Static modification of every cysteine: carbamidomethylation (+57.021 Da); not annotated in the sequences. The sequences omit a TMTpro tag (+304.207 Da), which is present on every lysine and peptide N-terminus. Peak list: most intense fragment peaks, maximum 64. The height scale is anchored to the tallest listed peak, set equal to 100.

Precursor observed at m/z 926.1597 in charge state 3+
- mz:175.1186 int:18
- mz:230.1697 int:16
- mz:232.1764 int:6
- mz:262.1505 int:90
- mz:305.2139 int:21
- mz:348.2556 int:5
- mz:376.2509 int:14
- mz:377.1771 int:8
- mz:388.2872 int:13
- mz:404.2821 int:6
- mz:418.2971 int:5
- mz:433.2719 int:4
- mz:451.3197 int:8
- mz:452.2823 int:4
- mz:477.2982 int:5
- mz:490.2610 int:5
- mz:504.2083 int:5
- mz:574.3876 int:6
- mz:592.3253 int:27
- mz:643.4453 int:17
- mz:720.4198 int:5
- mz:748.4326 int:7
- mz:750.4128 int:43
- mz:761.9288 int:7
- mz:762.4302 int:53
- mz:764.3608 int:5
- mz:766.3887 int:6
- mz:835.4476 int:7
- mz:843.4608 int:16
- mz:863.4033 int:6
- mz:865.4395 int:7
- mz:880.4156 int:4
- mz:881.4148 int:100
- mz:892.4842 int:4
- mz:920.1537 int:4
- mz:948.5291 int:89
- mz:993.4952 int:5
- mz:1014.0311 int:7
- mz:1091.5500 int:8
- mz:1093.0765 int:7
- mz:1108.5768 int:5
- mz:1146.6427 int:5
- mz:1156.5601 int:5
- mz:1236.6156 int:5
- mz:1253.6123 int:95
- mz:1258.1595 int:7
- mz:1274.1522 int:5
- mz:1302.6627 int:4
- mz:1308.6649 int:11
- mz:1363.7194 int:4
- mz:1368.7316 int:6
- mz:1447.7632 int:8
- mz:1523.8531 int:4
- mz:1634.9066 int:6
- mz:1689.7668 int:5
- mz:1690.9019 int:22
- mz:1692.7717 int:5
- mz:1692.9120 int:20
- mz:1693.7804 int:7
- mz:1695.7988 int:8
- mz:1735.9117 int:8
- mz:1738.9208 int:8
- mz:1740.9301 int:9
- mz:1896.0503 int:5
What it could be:
1) ATDSSDPLKPYQDFIIDSR (confidence 99%)
Mods: only the fixed ones; Intensity explained: 74%; Protein: CCA tRNA nucleotidyltransferase 1, mitochondrial (TRNT1, Q96Q11); Location: 336-354; Neutral mass: 2775.457 Da; Order taken from the database: P7-L8, F14-I15
Fragment annotation:
- mz:175.1186 int:18 = y1
- mz:230.1697 int:16 = ?
- mz:232.1764 int:6 = ?
- mz:262.1505 int:90 = y2
- mz:305.2139 int:21 = intact tag
- mz:348.2556 int:5 = a1
- mz:376.2509 int:14 = b1
- mz:377.1771 int:8 = y3
- mz:388.2872 int:13 = ?
- mz:404.2821 int:6 = ?
- mz:418.2971 int:5 = ?
- mz:433.2719 int:4 = ?
- mz:451.3197 int:8 = ?
- mz:452.2823 int:4 = ?
- mz:477.2982 int:5 = b2
- mz:490.2610 int:5 = y4
- mz:504.2083 int:5 = internal PYQD
- mz:574.3876 int:6 = ?
- mz:592.3253 int:27 = b3
- mz:643.4453 int:17 = internal PLK
- mz:720.4198 int:5 = ?
- mz:748.4326 int:7 = ?
- mz:750.4128 int:43 = y6
- mz:761.9288 int:7 = ?
- mz:762.4302 int:53 = b9++
- mz:764.3608 int:5 = internal PYQDFI
- mz:766.3887 int:6 = b5
- mz:835.4476 int:7 = ?
- mz:843.4608 int:16 = y11++
- mz:863.4033 int:6 = b6-H2O
- mz:865.4395 int:7 = y7
- mz:880.4156 int:4 = ?
- mz:881.4148 int:100 = b6
- mz:892.4842 int:4 = b11++
- mz:920.1537 int:4 = parent-H2O+++
- mz:948.5291 int:89 = y13++
- mz:993.4952 int:5 = y8
- mz:1014.0311 int:7 = b13++
- mz:1091.5500 int:8 = b8
- mz:1093.0765 int:7 = y16++
- mz:1108.5768 int:5 = ?
- mz:1146.6427 int:5 = ?
- mz:1156.5601 int:5 = y9
- mz:1236.6156 int:5 = ?
- mz:1253.6123 int:95 = y10
- mz:1258.1595 int:7 = b17++
- mz:1274.1522 int:5 = ?
- mz:1302.6627 int:4 = ?
- mz:1308.6649 int:11 = ?
- mz:1363.7194 int:4 = ?
- mz:1368.7316 int:6 = ?
- mz:1447.7632 int:8 = ?
- mz:1523.8531 int:4 = b9
- mz:1634.9066 int:6 = ?
- mz:1689.7668 int:5 = ?
- mz:1690.9019 int:22 = ?
- mz:1692.7717 int:5 = ?
- mz:1692.9120 int:20 = ?
- mz:1693.7804 int:7 = ?
- mz:1695.7988 int:8 = ?
- mz:1735.9117 int:8 = ?
- mz:1738.9208 int:8 = ?
- mz:1740.9301 int:9 = ?
- mz:1896.0503 int:5 = y13

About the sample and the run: This sample is of Homo sapiens origin. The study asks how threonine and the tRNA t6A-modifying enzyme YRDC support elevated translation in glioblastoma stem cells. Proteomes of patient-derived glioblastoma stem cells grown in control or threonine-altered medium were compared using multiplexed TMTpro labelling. The enzyme used for digestion was trypsin. The mass spectrometer used was Orbitrap Fusion Lumos, with HCD as the fragmentation method.